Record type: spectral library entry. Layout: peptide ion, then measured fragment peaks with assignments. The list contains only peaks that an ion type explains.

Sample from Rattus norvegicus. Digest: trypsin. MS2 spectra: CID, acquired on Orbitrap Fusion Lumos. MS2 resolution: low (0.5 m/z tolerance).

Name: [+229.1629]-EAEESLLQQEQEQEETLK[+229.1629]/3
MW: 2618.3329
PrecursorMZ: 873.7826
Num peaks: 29
376.3 49 y1
377.2 9 y1 iso1
430.4 2 b2
489.3 16 y2
490.2 6 y2 iso1
590.4 12 y3
591.2 4 y3 iso1
682.0 3 y9 2+
688.3 4 b4
694.0 9 b10 2+
719.4 10 y4
720.4 4 y4 iso1
810.2 9 y11 2+
822.9 17 b12 2+
848.5 7 y5
849.6 5 y5 iso1
888.4 9 b6
889.5 6 b6 iso1
951.3 25 b14 2+
976.5 5 y6
977.6 3 y6 iso1
1001.5 13 b7
1015.9 16 b15 2+
1066.4 27 b16 2+
1114.0 100 b17-H2O 2+
1129.6 9 b8
1233.6 2 y8
1257.7 4 b9
1386.7 3 b10
Estimated probability: 0.99

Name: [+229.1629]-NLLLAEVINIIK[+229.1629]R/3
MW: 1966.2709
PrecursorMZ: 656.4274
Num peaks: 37
344.2 21 b1
457.2 18 b2
458.2 5 b2 iso1
515.4 12 y2-NH3
532.3 6 y2
543.0 100 y7 2+
570.3 34 b3
571.2 11 b3 iso1
607.4 12 y8 2+
628.4 21 y3-NH3
629.4 6 y3-NH3 iso1
642.9 33 y9 2+
645.4 17 y3
683.4 37 b4
684.5 15 b4 iso1
699.7 52 y10 2+
754.4 27 b5
755.8 35 y11 2+
812.8 52 y12 2+
855.5 18 y5-NH3
856.5 7 y5-NH3 iso1
872.6 21 y5
873.6 8 y5 iso1
883.5 70 b6
884.5 29 b6 iso1
897.3 61 b12 2+
982.6 26 b7
983.6 12 b7 iso1
985.6 13 y6
986.7 4 y6 iso1
1084.7 5 y7
1085.7 4 y7 iso1
1095.7 7 b8
1096.7 5 b8 iso1
1213.7 5 y8
1284.9 7 y9
1285.8 6 y9 iso1
Estimated probability: 0.99